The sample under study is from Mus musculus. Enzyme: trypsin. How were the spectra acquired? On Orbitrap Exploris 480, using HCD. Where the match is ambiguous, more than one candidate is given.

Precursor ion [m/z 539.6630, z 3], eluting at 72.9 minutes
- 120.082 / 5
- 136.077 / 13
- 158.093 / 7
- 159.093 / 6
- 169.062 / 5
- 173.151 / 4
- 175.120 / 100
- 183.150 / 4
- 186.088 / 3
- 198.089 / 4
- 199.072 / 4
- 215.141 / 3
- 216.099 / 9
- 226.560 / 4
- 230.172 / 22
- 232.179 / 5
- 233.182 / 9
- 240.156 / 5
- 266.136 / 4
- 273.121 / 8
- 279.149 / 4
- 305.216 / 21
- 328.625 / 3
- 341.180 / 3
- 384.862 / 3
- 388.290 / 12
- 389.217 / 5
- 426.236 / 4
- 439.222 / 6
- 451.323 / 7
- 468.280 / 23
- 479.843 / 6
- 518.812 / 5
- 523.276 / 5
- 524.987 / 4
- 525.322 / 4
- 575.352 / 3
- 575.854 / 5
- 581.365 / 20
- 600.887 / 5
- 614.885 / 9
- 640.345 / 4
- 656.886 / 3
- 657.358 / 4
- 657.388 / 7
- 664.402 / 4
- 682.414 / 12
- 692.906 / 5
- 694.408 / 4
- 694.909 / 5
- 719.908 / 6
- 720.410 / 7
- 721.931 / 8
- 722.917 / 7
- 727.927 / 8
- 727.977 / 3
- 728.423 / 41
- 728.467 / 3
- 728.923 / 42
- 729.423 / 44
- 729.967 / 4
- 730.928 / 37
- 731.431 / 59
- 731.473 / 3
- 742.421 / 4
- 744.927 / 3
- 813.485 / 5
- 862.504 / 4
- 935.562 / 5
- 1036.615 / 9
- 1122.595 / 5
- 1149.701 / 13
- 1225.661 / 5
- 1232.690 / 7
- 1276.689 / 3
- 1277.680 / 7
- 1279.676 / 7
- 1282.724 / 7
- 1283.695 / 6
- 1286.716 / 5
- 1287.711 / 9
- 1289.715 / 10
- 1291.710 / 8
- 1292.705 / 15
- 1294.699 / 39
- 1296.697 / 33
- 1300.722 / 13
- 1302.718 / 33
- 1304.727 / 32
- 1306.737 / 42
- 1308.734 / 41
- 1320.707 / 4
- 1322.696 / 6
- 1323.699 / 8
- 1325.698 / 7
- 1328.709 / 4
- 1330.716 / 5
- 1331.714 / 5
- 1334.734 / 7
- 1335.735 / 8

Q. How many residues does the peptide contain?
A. It contains 8 residues.

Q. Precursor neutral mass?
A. 1615.967 Da, found by subtracting 1.00728 from the m/z and multiplying the difference by 3.

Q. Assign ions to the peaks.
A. y1 = 175.120; b1 = 468.280; whole tag = 305.216; b2 = 581.365; imm. Y = 136.077; y7 = 1149.701; b3 = 682.414; b5++ = 614.885; y6 = 1036.615; y2-NH3 = 273.121; b7++ = 721.931; y1-NH3 = 158.093; y5 = 935.562; y3 = 389.217; y6++ = 518.812; b3-H2O = 664.402; y7++ = 575.352

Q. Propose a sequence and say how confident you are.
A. [+304.2071]-YLTNK[+304.2071]VDR
P(correct): 99%
Other contenders: none

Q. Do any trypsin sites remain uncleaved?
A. Cleavage was missed after K5, for a total of 1.

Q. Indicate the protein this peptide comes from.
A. Phosphoribosylformylglycinamidine synthase (Pfas, Q5SUR0), residues 678 to 685.